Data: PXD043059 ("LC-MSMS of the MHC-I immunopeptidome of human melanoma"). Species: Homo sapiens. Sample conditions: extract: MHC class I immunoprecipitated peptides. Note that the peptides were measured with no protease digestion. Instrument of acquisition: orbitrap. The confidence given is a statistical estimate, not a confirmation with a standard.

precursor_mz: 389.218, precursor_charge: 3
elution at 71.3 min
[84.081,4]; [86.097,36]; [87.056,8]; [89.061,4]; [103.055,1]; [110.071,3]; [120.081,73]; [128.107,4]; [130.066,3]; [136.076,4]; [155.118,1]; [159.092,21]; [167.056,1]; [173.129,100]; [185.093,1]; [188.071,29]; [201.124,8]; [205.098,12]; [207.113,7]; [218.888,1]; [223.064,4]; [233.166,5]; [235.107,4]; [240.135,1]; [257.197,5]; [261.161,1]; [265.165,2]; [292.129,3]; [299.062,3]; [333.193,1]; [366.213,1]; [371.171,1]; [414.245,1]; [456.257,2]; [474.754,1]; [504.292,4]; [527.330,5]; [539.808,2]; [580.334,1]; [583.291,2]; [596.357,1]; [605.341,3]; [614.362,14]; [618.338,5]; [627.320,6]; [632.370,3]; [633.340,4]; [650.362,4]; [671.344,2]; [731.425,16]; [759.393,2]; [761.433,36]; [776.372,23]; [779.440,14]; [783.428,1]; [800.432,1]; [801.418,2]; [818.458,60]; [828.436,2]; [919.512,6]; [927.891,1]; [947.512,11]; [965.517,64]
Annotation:
84.081,imm(K-17)
86.097,imm(L/I)
120.081,imm(F)
159.092,imm(W)
173.129,a2
201.124,b2
205.098,y1
207.113,int FS-28
233.166,int LF-28
235.107,int FS
261.161,int LF
333.193,y2
366.213,y5^2
414.245,int REK
474.754,y7-17^2
504.292,int FSLR
527.330,int LREK
539.808,y8^2
618.338,y4
731.425,y5
818.458,y6
947.512,y7-18
965.517,y7
Ranked matches:
1. SLFSLREKW 99%
Protein match: Sister chromatid cohesion protein DCC1 (DSCC1, Q9BVC3)
Location: 340-348
Protein's organism: Homo sapiens
Residues whose order the peaks leave open: R6-E7